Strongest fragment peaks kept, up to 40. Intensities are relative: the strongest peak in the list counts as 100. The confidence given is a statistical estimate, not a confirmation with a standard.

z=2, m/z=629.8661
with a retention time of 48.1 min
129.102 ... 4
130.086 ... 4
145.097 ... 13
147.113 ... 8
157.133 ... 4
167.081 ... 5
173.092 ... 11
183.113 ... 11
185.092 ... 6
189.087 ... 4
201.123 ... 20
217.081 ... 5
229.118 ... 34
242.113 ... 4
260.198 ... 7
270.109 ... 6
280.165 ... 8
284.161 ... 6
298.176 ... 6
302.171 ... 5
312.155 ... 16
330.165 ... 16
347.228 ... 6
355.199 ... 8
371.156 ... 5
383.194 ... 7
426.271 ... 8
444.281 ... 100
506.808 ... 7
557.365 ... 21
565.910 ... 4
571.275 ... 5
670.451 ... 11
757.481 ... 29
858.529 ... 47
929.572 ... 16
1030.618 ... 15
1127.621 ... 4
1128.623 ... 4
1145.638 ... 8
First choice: LDTATSLLPSIK
Est. probability: 0.99
Precursor error: -0.3 ppm; Bond coverage: 11 of 11; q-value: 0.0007; Protein match: Copper transporter (CD630_12160, Q18B78); Location: 280-291; Neutral mass: 1257.718 Da; Stretches of unproven order: none
Fragment matches: y1-H2O (129.102); y1-NH3 (130.086); int(TA-CO) (145.097); y1 (147.113); int(PS-H2O) (167.081); int(TA) (173.092); int(PS) (185.092); int(TS) (189.087); a2 (201.123); int(DT) (217.081); b2 (229.118); y2 (260.198); int(LPS-H2O) (280.165); int(LPS) (298.176); a3 (302.171); b3-H2O (312.155); b3 (330.165); y3 (347.228); b4-H2O (383.194); y4-H2O (426.271); y4 (444.281); y10-H2O^2 (506.808); y5 (557.365); b6-H2O (571.275); y6 (670.451); y7 (757.481); y8 (858.529); y9 (929.572); y10 (1030.618); y11-H2O (1127.621); y11-NH3 (1128.623); y11 (1145.638)

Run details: Source organism: Clostridioides difficile 630. Recorded for this sample: strain: 630Δerm; genotype: wild type; material: cells; medium: brain heart infusion; treatment: none (control, before nisin); time: 0 min; extract: membrane fraction; method: Q Exactive, top10 DDA. Protease used: trypsin. Fragmentation = HCD.